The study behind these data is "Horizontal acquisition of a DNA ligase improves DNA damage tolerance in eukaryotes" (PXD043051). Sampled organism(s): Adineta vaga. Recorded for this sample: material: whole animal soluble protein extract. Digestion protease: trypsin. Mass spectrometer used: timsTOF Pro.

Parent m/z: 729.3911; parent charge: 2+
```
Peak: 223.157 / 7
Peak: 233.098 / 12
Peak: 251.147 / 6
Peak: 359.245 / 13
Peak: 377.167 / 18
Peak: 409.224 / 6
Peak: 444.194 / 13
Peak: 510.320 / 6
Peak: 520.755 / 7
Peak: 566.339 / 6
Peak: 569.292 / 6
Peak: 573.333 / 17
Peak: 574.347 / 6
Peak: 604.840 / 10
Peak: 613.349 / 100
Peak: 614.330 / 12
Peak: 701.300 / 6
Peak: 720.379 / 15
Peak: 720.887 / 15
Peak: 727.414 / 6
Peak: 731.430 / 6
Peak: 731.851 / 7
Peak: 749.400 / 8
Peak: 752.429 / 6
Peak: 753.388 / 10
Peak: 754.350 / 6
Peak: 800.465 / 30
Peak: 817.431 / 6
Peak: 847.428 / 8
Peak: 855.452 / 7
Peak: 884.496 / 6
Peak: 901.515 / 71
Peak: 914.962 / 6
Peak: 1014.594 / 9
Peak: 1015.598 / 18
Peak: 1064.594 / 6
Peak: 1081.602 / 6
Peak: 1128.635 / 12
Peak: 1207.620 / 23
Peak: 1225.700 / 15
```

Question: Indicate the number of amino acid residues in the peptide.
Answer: Number of residues: 13.

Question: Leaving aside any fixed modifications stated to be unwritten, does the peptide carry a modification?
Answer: No, nothing to report.

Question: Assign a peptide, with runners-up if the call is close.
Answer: {"MTPNITNIVDIAR": "99%"}

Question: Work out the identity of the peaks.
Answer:
613.349  y11++
901.515  y8+
800.465  y7+
573.333  y5+
720.887  p-NH3++
1225.700  y11+
720.379  p-H2O++
444.194  b4+
359.245  y3+
1128.635  y10+
233.098  b2+
604.840  y11-NH3++
1014.594  y9+
754.350  b7-H2O+
884.496  y8-NH3+

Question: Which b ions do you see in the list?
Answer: b2 and b4.

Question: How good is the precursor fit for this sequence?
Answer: The theoretical m/z is 729.3927, which gives an error of -2.2 ppm.

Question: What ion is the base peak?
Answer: m/z 613.349 is y11++: the last 11 residues (PNITNIVDIAR), charge 2+.

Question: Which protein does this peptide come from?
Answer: Dihydropyrimidine dehydrogenase [NADP(+)] (B2ZF83), residues 719 to 731 (other genes whose proteins hold it: 7).